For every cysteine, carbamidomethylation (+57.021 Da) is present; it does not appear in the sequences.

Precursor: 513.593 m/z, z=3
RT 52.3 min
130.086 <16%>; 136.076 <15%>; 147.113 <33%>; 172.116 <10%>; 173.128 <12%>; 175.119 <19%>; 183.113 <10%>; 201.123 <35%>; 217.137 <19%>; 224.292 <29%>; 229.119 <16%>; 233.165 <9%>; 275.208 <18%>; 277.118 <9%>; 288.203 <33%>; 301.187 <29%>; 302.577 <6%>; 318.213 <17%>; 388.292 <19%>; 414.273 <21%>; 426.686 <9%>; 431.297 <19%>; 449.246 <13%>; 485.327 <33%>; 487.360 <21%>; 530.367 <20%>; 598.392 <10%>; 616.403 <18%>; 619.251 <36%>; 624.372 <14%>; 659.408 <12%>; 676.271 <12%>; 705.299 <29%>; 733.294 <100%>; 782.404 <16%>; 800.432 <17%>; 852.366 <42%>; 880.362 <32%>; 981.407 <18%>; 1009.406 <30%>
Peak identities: b7 (733.29), a8 (852.37), b5 (619.25), internal EV-CO (201.12), y1 (147.11), b8 (880.36), b9 (1009.41), y2-NH3 (301.19), a7 (705.30), y3-NH3 (414.27), y4 (530.37), y3 (431.30), a9 (981.41), y2 (318.21), internal EV (229.12), y1-NH3 (130.09), b6 (676.27), y5 (659.41), internal FE (277.12)
Proposed sequence: SMREDGGFEVIK(carb)K
Chance of being right: 90%
Formula: C65H107N19O22S
Share of listed intensity explained: 60%
Source protein: Glutamine synthetase (KK1_005408, A0A151U0G8)
Location: 316-328
Species: Cajanus cajan
Measured neutral mass: 1537.757 Da
Order taken from the database: S1-D5

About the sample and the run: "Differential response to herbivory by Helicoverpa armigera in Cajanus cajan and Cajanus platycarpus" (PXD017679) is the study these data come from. This sample is of Cajanus cajan origin. Protease used: trypsin. The mass spectrometer used for acquisition was Q Exactive HF.